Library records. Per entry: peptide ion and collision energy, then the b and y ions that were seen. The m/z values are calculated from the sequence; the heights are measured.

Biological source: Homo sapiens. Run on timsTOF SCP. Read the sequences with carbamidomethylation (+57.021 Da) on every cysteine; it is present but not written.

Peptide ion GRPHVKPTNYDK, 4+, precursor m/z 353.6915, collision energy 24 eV
338.206 41 b6++
425.203 61 y3
448.242 62 b4
539.246 100 y4
547.310 58 b5
737.346 35 y6

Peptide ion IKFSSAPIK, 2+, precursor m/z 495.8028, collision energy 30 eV
242.186 100 b2
389.255 55 b3
428.287 85 y4
476.287 7 b4
563.319 65 b5
602.351 43 y6
731.409 84 b7
749.419 55 y7

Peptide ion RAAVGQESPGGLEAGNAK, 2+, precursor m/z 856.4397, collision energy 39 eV
389.214 100 y4
398.251 58 b4
712.374 83 b7
799.406 41 b8
896.458 75 b9
913.474 88 y10
953.480 8 b10

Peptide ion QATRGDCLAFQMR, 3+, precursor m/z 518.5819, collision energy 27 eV
291.147 81 y4++
306.159 45 y2
315.154 59 b6++
326.665 24 y5++
395.169 55 b7++
434.218 57 y3
487.230 43 b9++
581.286 51 y4
627.298 58 y10++
629.300 35 b6
652.324 100 y5
677.821 69 y11++
713.340 53 y12++
765.408 27 y6
789.331 25 b7
902.415 30 b8
973.452 29 b9

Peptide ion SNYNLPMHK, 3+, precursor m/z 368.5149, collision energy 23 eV
256.636 52 y4++
284.172 31 y2
365.146 65 b3
415.212 47 y3
451.731 53 y7++
512.265 100 y4
592.273 40 b5
625.349 53 y5
739.392 50 y6
902.455 11 y7